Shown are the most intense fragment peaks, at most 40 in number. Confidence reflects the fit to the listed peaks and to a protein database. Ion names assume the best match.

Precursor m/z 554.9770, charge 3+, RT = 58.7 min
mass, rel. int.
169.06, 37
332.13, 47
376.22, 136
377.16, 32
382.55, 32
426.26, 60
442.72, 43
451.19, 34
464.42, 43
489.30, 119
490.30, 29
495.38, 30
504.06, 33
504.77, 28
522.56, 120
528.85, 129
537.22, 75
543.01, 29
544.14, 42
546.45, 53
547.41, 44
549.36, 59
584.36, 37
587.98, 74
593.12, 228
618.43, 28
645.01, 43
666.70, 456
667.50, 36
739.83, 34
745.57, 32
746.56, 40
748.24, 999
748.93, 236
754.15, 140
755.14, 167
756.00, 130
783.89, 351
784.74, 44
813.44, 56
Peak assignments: 376.22 y1 +K[+229.1629], 489.30 y2 +L, 528.85 y7 2+, 593.12 y8 2+ +Q, 666.70 y9 2+ +F, 748.24 y10 2+ +Y, 783.89 y11 2+ +A, 522.56 y11 3+, 169.06 b2 +PA, 332.13 b3 +Y, 495.38 b8 2+, 587.98 b10 2+ +NA, 377.16 y1 M+1, 490.30 y2 M+1
Peptide matches:
1. PAYFQRPENALK[+229.1629] | 0.99
Modifications: a TMT 6/10/11-plex tag on K12
Mass error: -0.0 ppm
Backbone bonds with an ion: 8 of 11
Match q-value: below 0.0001
Protein's organism: Homo sapiens
Residues the ladder does not order: R6-E8, N9-A10

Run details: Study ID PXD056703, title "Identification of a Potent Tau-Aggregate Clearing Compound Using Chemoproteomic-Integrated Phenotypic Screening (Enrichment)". The sample under study is from Homo sapiens. Sample details: strain: SH-SY5Y; material: cell lysate; extract: streptavidin enrichment of probe-labelled proteins. Digestion: trypsin. The peptide ions were fragmented by CID; the mass spectrometer was Orbitrap Fusion Lumos. Expect fragment mass errors of up to 0.5 m/z.